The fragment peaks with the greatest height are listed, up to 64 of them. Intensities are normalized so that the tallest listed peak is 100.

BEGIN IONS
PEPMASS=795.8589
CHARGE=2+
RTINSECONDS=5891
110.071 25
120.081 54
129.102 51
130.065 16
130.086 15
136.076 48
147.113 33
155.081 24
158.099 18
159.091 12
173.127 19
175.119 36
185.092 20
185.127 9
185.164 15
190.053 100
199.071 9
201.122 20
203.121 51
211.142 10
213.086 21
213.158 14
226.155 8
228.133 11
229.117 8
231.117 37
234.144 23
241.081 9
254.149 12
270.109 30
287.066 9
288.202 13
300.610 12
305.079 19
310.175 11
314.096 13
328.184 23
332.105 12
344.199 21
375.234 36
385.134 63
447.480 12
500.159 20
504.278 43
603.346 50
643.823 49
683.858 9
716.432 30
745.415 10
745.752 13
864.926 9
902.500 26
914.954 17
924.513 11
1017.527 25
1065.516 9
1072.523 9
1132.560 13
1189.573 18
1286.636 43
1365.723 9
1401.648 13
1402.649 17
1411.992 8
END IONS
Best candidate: [+42.0106]-M[+15.9949]DPGDDWLVESLR (99%)
Calculated mass: 1589.7032 Da; Observed mass: 1589.703 Da; Stretches of unproven order: none
Identified fragments:
190.053 → b1
385.134 → DPGD internal
603.346 → y5
643.823 → y11²⁺
504.278 → y4
1286.636 → y11
175.119 → y1
375.234 → y3
716.432 → y6
270.109 → DPG internal
902.500 → y7
1017.527 → y8
305.079 → b2
1189.573 → y10
1402.649 → y12 13C
1132.560 → y9
288.202 → y2
1401.648 → y12
159.091 → imm W
241.081 → b2-CH4SO
287.066 → b2-H2O

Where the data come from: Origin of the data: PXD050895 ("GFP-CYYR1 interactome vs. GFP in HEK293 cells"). The sample material stems from Homo sapiens. Recorded for this sample: strain: HEK293; material: cell lysate; extract: GFP-Trap affinity pull-down. The peptides come from proteins digested with trypsin. Instrument: Q Exactive HF-X, HCD.